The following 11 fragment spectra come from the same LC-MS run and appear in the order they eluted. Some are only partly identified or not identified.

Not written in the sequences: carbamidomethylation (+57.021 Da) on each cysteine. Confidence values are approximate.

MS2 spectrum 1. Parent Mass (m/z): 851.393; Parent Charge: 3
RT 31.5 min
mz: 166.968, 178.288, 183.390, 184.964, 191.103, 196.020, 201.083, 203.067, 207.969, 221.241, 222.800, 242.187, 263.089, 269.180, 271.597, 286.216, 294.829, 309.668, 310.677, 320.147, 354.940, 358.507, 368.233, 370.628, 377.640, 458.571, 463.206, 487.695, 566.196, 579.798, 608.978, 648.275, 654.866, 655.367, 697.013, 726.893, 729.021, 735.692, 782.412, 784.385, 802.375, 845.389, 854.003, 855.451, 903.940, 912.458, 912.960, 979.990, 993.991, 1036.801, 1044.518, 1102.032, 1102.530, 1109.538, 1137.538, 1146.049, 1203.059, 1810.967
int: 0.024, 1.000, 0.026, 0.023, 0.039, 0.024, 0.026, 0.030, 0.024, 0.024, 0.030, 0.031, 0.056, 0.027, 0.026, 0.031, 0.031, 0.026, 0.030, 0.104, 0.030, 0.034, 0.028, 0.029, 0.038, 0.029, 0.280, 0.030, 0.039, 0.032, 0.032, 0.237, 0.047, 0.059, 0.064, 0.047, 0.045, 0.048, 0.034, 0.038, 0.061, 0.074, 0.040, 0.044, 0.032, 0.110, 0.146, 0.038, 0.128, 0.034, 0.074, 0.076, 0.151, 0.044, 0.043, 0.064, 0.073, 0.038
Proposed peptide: unassigned
Measured neutral mass: 2551.157 Da

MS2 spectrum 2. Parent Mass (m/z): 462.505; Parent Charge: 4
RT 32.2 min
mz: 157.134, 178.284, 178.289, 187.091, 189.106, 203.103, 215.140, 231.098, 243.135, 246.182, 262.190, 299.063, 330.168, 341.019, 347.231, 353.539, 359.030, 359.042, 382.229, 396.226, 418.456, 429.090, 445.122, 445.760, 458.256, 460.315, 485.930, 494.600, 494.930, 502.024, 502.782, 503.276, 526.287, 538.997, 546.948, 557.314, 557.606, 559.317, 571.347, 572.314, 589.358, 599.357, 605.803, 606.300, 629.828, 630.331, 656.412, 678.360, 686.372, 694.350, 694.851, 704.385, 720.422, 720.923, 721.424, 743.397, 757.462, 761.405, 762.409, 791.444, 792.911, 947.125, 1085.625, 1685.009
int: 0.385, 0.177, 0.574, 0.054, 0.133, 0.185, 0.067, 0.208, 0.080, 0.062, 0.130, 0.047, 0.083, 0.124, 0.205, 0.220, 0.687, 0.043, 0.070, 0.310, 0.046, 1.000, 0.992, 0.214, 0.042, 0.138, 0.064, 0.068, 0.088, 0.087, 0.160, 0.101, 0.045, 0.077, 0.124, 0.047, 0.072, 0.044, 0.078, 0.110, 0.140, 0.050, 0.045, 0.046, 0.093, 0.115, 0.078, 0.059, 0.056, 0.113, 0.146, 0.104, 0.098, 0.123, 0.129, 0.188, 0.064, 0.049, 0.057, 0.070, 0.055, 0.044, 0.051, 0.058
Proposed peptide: VKHPSEIVN(-17.03)VGDEITVK (tentative)
Measured neutral mass: 1845.991 Da
Peaks accounted for: 246.182 = y2 | 330.168 = SEI internal | 347.231 = y3 | 396.226 = b7²⁺ | 445.760 = b8²⁺ | 460.315 = y4 | 526.287 = PSEIV internal | 571.347 = y5-H2O | 572.314 = b11²⁺ | 589.358 = y5 | 629.828 = b12²⁺ | 630.331 = b12²⁺ iso1 | 678.360 = b6 | 686.372 = y6-H2O | 694.350 = b13²⁺ | 694.851 = b13²⁺ iso1 | 704.385 = y6 | 743.397 = y7-H2O | 761.405 = y7 | 791.444 = b7

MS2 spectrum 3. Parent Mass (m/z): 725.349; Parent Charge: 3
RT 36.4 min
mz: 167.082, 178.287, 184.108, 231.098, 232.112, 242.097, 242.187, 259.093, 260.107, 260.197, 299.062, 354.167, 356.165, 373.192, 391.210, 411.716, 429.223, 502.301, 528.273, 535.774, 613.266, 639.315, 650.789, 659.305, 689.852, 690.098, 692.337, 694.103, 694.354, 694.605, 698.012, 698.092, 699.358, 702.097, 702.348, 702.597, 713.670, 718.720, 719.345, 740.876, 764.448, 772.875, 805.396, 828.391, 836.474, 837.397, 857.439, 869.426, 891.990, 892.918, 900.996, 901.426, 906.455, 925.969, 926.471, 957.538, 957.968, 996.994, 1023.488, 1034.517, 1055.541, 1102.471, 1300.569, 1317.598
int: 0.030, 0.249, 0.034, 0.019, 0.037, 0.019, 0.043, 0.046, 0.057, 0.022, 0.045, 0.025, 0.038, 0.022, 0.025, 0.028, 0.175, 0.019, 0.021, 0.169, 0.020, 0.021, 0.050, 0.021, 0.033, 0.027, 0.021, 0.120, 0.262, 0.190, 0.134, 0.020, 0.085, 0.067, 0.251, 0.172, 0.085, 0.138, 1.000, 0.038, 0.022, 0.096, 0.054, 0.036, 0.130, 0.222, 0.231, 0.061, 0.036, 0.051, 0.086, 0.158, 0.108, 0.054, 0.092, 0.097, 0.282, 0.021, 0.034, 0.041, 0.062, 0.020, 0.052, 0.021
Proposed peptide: QMLQEM(+15.99)GREPTPEELAE(+14.02)R (leaning); alternatively QMLQEM(+15.99)GREPTPE(+14.02)ELAER (doubtful); alternatively QMLQEM(+15.99)GREPTPEE(+14.02)LAER (doubtful)
Same sequence; the site is what is uncertain.
Measured neutral mass: 2173.025 Da
Peaks accounted for, taking the likeliest candidate: 231.098 = EE-CO internal | 232.112 = a2 | 242.097 = b2-H2O | 259.093 = EE internal | 260.107 = b2 | 356.165 = b3-NH3 | 373.192 = b3 | 429.223 = y7²⁺ | 502.301 = y4 | 528.273 = y9²⁺ | 613.266 = b5-NH3 | 650.789 = b11-NH3²⁺ | 659.305 = b11²⁺ | 699.358 = y12²⁺ | 719.345 = prec-H2O³⁺ | 740.876 = y13-CH4SO²⁺ | 772.875 = y13²⁺ | 805.396 = y14-CH4SO²⁺ | 828.391 = y14-H2O²⁺ | 837.397 = y14²⁺ | 857.439 = y7 | 869.426 = y15-CH4SO²⁺ | 892.918 = y15-NH3²⁺ | 901.426 = y15²⁺ | 925.969 = y16-CH4SO²⁺ | 926.471 = y16-CH4SO²⁺ iso1 | 957.968 = y16²⁺ | 1023.488 = y17²⁺ | 1055.541 = y9 | 1102.471 = b9-NH3 | 1300.569 = b11-NH3 | 1317.598 = b11

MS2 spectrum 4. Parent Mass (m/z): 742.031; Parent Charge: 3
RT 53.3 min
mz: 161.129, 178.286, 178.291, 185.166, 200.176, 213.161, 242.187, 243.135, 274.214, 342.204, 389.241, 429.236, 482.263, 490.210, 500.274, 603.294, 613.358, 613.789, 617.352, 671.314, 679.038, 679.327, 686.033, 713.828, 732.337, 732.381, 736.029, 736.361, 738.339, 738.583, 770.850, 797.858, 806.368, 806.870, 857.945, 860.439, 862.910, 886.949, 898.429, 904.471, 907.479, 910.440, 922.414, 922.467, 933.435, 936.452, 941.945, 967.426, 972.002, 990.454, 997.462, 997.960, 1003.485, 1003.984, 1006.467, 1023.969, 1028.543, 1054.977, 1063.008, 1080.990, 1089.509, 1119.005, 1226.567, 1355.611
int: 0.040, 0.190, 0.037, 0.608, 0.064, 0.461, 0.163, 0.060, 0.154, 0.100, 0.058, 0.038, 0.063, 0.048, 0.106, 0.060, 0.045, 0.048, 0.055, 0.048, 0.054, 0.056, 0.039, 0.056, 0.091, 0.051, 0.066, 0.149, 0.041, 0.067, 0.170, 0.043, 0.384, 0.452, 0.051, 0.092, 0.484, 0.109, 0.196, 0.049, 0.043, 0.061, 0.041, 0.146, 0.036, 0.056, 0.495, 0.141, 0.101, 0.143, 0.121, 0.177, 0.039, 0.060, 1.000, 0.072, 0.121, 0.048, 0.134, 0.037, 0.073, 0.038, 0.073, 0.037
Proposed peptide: none found
Measured neutral mass: 2223.071 Da

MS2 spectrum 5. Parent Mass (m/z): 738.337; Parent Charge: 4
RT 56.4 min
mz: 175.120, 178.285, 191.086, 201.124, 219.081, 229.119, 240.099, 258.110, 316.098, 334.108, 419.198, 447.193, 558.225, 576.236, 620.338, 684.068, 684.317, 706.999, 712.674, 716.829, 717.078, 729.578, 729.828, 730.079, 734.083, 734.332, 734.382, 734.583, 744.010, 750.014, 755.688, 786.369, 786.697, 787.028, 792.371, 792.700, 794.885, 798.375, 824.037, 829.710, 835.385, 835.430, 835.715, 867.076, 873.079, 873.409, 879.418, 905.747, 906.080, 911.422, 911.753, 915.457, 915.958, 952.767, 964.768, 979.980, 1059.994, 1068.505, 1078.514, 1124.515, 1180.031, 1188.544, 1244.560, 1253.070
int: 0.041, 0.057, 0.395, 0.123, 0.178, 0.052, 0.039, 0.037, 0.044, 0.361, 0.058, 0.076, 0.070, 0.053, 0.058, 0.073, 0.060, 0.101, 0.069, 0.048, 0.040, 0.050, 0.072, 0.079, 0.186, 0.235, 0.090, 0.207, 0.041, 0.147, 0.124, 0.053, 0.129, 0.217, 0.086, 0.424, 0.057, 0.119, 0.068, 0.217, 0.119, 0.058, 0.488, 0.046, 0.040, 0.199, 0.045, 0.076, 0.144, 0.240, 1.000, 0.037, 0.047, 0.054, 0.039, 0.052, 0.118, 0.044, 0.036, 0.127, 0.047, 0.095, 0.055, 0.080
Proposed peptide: SMDLEQE(-18.01)CEQLREELNETNSETKR (doubtful)
Measured neutral mass: 2949.319 Da
Peaks accounted for: 175.120 = y1 | 191.086 = a2 | 219.081 = b2 | 316.098 = b3-H2O | 334.108 = b3 | 419.198 = a4 | 447.193 = b4 | 558.225 = b5-H2O | 576.236 = b5 | 620.338 = y5 | 712.674 = y17³⁺ | 716.829 = y12-NH3²⁺ | 734.083 = prec-NH3⁴⁺ | 734.332 = prec-NH3⁴⁺ iso1 | 734.382 = y6 | 734.583 = prec-NH3⁴⁺ iso2 | 792.371 = y19³⁺ | 794.885 = y13-NH3²⁺ | 835.385 = y20³⁺ | 835.430 = y7 | 873.079 = y21³⁺ | 911.422 = y22³⁺ | 915.457 = y15-NH3²⁺ | 915.958 = y15-NH3²⁺ iso1 | 979.980 = y16-NH3²⁺ | 1059.994 = y17-NH3²⁺ | 1068.505 = y17²⁺ | 1078.514 = y9

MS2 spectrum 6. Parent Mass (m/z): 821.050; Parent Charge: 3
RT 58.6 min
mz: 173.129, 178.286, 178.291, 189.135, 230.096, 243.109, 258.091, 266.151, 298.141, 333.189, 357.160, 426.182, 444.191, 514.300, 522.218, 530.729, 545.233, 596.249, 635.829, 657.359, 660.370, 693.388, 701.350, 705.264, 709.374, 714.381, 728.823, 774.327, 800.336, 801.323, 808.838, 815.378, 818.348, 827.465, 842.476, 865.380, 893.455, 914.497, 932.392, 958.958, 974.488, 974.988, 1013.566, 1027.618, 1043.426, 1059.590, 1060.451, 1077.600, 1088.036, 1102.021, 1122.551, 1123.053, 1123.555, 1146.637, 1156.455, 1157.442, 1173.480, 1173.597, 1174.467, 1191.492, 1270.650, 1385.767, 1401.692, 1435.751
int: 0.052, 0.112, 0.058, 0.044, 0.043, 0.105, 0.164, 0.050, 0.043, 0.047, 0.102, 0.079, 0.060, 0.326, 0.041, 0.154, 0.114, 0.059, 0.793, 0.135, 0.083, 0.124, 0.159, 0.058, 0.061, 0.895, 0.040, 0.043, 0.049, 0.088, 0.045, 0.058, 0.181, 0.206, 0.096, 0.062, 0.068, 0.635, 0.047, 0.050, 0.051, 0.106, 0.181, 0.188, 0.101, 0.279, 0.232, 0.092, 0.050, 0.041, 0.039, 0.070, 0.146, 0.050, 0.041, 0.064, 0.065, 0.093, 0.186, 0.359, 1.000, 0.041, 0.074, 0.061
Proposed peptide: SNQNTCINQMPCVSLGE(+14.02)PVE(+14.02)R (tentative); alternatively SNQNTCINQMPCVSLGE(+14.02)PVER(+14.02) (tentative)
Same sequence; the site is what is uncertain.
Measured neutral mass: 2460.128 Da
Peaks accounted for, taking the likeliest candidate: 230.096 = PC-CO internal | 243.109 = NQ internal | 258.091 = PC internal | 298.141 = GE(+14.02)P internal | 357.160 = QMP internal | 444.191 = PCVS internal | 514.300 = y4 | 545.233 = b5 | 635.829 = y11²⁺ | 657.359 = y5 | 701.350 = y12²⁺ | 705.264 = b6 | 714.381 = y6 | 800.336 = b7-H2O | 801.323 = b7-NH3 | 815.378 = prec-NH3³⁺ | 818.348 = b7 | 827.465 = y7 | 914.497 = y8 | 932.392 = b8 | 958.958 = y16²⁺ | 1013.566 = y9 | 1043.426 = b9-NH3 | 1060.451 = b9 | 1173.480 = b10-H2O | 1173.597 = y10 | 1174.467 = b10-NH3 | 1191.492 = b10 | 1270.650 = y11 | 1401.692 = y12

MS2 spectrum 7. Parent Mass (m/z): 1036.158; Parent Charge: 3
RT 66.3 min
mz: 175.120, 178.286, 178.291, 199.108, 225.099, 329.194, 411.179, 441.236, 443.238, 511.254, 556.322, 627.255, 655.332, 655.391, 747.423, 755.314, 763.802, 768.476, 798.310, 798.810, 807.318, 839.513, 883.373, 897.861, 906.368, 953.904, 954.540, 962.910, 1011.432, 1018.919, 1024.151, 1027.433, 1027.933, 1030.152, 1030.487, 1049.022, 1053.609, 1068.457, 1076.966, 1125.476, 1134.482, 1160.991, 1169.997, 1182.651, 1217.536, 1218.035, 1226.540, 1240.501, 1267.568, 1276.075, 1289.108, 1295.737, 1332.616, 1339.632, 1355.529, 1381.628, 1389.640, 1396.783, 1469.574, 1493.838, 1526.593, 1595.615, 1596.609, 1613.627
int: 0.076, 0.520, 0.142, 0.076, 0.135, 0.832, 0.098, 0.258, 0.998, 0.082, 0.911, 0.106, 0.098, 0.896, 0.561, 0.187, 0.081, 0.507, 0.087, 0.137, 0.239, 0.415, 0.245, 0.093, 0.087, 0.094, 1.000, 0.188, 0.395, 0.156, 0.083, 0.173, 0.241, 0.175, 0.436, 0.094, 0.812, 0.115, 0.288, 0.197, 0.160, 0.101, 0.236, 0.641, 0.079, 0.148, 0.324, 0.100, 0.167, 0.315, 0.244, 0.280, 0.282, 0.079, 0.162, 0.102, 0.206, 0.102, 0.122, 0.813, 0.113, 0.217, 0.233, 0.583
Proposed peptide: SHWSEQQQNN(+0.98)DNGSPTLEVDALVLNPGR (fairly confident); alternatively SHWSEQQQNNDN(+0.98)GSPTLEVDALVLNPGR (doubtful)
Same sequence; the site is what is uncertain.
Theoretical neutral mass: 3105.4388 Da; Measured neutral mass: 3105.452 Da
Peaks accounted for, taking the likeliest candidate: 175.120 = y1 | 199.108 = PT internal | 225.099 = b2 | 329.194 = y3 | 411.179 = b3 | 441.236 = PTLE internal | 443.238 = y4 | 556.322 = y5 | 627.255 = b5 | 655.332 = PTLEVD internal | 655.391 = y6 | 747.423 = y14²⁺ | 755.314 = b6 | 763.802 = b13²⁺ | 768.476 = y7 | 798.310 = b14-H2O²⁺ | 798.810 = b14-NH3²⁺ | 807.318 = b14²⁺ | 839.513 = y8 | 883.373 = b7 | 897.861 = b16-NH3²⁺ | 906.368 = b16²⁺ | 953.904 = b17-H2O²⁺ | 954.540 = y9 | 962.910 = b17²⁺ | 1011.432 = b8 | 1018.919 = b18-NH3²⁺ | 1027.433 = b18²⁺ | 1027.933 = b18²⁺ iso1 | 1030.152 = prec-H2O³⁺ | 1030.487 = prec-NH3³⁺ | 1053.609 = y10 | 1068.457 = b19-NH3²⁺ | 1076.966 = b19²⁺ | 1125.476 = b9 | 1134.482 = b20²⁺ | 1160.991 = b21-H2O²⁺ | 1169.997 = b21²⁺ | 1182.651 = y11 | 1217.536 = b22-H2O²⁺ | 1218.035 = b22-NH3²⁺ | 1226.540 = b22²⁺ | 1240.501 = b10 | 1267.568 = b23-NH3²⁺ | 1276.075 = b23²⁺ | 1295.737 = y12 | 1332.616 = b24²⁺ | 1339.632 = y25-H2O²⁺ | 1355.529 = b11 | 1389.640 = b25²⁺ | 1396.783 = y13 | 1469.574 = b12 | 1493.838 = y14 | 1526.593 = b13 | 1595.615 = b14-H2O | 1596.609 = b14-NH3 | 1613.627 = b14

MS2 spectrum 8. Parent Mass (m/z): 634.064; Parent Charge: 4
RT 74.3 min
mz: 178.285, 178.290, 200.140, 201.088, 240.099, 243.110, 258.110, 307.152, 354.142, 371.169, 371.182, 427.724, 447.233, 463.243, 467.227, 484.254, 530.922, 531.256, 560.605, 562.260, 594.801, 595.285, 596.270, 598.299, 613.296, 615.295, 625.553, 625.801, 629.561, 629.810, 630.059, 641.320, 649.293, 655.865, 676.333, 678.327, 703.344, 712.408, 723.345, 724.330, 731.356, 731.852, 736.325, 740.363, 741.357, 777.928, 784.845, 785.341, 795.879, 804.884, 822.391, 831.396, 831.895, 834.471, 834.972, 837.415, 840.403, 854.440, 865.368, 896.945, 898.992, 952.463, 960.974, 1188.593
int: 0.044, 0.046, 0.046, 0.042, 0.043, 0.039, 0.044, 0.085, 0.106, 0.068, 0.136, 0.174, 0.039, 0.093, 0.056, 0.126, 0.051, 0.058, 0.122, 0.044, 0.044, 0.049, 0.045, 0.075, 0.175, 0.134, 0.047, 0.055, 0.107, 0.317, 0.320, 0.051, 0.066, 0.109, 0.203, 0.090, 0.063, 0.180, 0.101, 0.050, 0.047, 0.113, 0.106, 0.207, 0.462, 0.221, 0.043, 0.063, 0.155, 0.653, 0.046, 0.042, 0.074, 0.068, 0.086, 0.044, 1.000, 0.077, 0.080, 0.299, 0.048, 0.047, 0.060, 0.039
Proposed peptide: QNQLEQLAEQYDELKHE(+14.02)FEK (tentative); alternatively QNQLEQLAEQYDELKHEFE(+14.02)K (tentative)
Same sequence; the site is what is uncertain.
Measured neutral mass: 2532.227 Da
Peaks accounted for, taking the likeliest candidate: 201.088 = AE internal | 240.099 = EQ-H2O internal | 243.110 = b2 | 258.110 = EQ internal | 354.142 = b3-NH3 | 371.169 = b3 | 467.227 = b4-NH3 | 484.254 = b4 | 560.605 = y13³⁺ | 594.801 = y9²⁺ | 595.285 = b5-H2O | 596.270 = b5-NH3 | 598.299 = y14³⁺ | 613.296 = b5 | 629.561 = prec-H2O⁴⁺ | 629.810 = prec-NH3⁴⁺ | 630.059 = prec-NH3⁴⁺ iso1 | 676.333 = y10²⁺ | 703.344 = y5 | 723.345 = b6-H2O | 724.330 = b6-NH3 | 731.356 = y11-H2O²⁺ | 731.852 = y11-NH3²⁺ | 740.363 = y11²⁺ | 741.357 = b6 | 795.879 = y12-H2O²⁺ | 804.884 = y12²⁺ | 831.396 = y13-H2O²⁺ | 831.895 = y13-NH3²⁺ | 837.415 = b7-NH3 | 840.403 = y13²⁺ | 854.440 = b7 | 896.945 = y14²⁺ | 952.463 = y15-NH3²⁺ | 960.974 = y15²⁺ | 1188.593 = y9

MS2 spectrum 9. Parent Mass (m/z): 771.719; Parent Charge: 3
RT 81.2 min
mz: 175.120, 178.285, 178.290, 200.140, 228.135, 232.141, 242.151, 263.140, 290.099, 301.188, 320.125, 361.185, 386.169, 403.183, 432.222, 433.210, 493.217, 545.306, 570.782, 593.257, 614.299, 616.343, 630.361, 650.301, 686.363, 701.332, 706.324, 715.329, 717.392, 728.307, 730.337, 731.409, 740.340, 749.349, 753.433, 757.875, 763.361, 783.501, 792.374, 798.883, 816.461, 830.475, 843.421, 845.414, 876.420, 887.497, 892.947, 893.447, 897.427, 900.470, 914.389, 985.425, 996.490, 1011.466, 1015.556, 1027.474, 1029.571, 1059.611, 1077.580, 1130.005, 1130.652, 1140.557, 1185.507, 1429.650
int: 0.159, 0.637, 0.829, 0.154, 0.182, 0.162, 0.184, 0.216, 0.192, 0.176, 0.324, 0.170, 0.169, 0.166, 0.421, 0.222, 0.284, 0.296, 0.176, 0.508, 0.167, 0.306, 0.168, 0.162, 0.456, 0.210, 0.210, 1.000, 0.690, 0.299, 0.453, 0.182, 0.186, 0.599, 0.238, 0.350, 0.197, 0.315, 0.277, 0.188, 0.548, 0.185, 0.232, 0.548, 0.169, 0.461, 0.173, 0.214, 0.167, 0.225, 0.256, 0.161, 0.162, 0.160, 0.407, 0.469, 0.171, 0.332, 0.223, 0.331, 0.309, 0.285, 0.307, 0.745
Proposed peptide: QEQQEQE(+14.02)AAELQAVTAIAEGR (tentative); alternatively QEQQE(+14.02)QEAAELQAVTAIAEGR (tentative)
Same sequence; the site is what is uncertain.
Measured neutral mass: 2312.135 Da
Peaks accounted for, taking the likeliest candidate: 175.120 = y1 | 232.141 = y2 | 361.185 = y3 | 386.169 = b3 | 432.222 = y4 | 545.306 = y5 | 616.343 = y6 | 717.392 = y7 | 816.461 = y8 | 887.497 = y9 | 900.470 = y17²⁺ | 914.389 = b7 | 985.425 = b8 | 1015.556 = y10 | 1185.507 = b10

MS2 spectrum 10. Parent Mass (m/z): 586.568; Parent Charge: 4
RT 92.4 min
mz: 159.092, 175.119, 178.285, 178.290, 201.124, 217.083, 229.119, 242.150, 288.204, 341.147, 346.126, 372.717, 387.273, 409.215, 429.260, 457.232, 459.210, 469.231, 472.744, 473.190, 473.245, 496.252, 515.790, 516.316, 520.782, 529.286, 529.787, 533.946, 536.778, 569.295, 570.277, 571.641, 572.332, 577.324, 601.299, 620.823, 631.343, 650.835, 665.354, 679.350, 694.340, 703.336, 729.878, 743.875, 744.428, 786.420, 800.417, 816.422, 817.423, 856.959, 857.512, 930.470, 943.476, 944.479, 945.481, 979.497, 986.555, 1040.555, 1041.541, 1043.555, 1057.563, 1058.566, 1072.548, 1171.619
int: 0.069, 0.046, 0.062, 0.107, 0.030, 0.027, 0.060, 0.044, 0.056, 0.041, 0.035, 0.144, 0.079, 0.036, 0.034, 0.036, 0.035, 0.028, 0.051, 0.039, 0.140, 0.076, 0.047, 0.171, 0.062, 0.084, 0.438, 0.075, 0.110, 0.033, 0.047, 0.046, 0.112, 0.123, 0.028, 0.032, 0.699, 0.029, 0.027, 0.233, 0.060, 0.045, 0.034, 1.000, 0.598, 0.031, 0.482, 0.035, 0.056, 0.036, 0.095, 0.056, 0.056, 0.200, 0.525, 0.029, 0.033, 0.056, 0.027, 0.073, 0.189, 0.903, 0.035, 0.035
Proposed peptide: none found
Measured neutral mass: 2342.243 Da

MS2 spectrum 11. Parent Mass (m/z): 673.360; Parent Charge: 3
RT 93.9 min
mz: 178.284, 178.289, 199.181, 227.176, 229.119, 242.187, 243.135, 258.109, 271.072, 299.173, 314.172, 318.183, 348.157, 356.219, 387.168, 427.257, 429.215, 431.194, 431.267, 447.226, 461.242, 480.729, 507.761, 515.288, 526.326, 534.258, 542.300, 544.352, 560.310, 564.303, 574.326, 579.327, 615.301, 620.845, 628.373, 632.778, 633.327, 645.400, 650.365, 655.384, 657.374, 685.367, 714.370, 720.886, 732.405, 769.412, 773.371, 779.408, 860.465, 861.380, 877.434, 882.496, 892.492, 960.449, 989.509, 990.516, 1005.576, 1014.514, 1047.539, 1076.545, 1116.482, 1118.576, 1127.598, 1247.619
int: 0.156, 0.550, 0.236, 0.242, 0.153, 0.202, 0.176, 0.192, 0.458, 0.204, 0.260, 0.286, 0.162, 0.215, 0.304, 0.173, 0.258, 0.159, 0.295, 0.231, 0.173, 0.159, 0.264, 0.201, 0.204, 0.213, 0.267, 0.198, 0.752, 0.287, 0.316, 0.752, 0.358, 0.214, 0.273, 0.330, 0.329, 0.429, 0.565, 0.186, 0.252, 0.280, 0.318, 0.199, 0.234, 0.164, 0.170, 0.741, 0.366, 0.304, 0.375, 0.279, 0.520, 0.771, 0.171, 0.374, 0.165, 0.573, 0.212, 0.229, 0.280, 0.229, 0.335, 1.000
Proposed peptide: IINELEGIFEGAGW(+15.99)NVIK (doubtful)
Measured neutral mass: 2017.058 Da
Peaks accounted for: 199.181 = a2 | 227.176 = b2 | 242.187 = y2-H2O | 732.405 = y6 | 769.412 = b7 | 860.465 = y8 | 882.496 = b8 | 989.509 = y9 | 1118.576 = y10-H2O

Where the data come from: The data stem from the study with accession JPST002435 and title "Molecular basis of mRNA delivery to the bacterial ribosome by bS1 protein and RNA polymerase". Organism: Escherichia coli. Conditions of this sample: fraction: peptide SEC fraction 8. Enzymatic digestion was performed using trypsin. Spectra were recorded on Orbitrap Fusion Lumos using HCD fragmentation.